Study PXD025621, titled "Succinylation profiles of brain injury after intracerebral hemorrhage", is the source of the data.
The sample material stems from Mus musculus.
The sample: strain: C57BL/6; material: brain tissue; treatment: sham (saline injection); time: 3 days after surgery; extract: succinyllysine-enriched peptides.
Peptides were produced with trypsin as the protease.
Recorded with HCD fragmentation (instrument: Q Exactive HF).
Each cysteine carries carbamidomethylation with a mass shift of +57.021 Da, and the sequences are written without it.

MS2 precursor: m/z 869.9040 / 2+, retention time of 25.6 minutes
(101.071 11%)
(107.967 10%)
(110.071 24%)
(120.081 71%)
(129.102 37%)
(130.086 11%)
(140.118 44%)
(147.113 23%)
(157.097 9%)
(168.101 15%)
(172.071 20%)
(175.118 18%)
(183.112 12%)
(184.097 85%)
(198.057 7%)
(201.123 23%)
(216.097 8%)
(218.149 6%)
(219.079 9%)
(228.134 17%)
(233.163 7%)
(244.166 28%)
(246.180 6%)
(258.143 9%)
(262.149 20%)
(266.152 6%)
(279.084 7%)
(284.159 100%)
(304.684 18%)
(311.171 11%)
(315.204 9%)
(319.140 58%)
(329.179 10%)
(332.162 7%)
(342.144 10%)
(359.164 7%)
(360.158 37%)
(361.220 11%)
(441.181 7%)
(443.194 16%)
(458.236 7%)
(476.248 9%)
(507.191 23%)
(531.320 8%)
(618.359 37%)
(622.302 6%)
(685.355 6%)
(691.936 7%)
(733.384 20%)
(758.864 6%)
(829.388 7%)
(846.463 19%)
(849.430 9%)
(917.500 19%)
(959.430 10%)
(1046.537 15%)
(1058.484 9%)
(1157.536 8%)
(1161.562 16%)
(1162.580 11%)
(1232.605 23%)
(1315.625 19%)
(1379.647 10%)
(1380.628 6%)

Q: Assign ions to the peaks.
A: y1 175.118 | a1 201.123 | int SGL 258.143 | y2 262.149 | a2 332.162 | b2-H2O 342.144 | b2 360.158 | y3 361.220 | b3-CH4SO 443.194 | b3 507.191 | y5 531.320 | y6 618.359 | y7 733.384 | y8 846.463 | y9 917.500 | y10 1046.537 | y11 1161.562 | y12 1232.605 | y13 1379.647

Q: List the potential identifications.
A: K[Succinyl]MM[Oxidation]ADEALDSGLVSR
Posterior probability: 99%
Could also be: -

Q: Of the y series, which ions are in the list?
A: y1, y2, y3, y5, y6, y7, y8, y9, y10, y11, y12 and y13.

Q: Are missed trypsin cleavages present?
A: None present.

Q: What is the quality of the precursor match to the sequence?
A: +1.2 ppm, based on a calculated m/z of 869.9029.

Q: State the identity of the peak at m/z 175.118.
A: m/z: 175.118 | Ion: y1 | Description: the last residue (R), charge 1+